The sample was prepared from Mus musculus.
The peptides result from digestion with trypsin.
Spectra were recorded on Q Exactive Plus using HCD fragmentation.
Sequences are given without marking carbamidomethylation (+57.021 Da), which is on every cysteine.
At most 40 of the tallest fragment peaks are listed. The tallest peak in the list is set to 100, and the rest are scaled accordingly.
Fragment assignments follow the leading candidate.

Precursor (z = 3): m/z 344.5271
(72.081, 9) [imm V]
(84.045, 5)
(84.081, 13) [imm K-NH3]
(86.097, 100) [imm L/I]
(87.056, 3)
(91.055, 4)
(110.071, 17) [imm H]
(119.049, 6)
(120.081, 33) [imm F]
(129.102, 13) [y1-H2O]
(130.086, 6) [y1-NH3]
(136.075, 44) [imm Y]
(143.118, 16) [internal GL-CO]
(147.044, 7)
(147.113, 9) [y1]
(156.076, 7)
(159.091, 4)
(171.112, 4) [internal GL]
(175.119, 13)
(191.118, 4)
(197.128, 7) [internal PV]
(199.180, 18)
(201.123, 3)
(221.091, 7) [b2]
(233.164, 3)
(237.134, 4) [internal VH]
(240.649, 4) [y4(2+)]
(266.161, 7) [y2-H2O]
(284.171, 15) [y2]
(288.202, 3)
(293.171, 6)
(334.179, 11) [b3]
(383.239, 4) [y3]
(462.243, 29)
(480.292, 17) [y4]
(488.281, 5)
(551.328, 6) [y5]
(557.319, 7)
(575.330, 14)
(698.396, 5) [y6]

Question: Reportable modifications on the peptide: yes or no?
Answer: Negative.

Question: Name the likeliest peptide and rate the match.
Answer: YGLFAPVHK
Estimated confidence: 99%

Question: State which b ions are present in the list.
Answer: b2 and b3.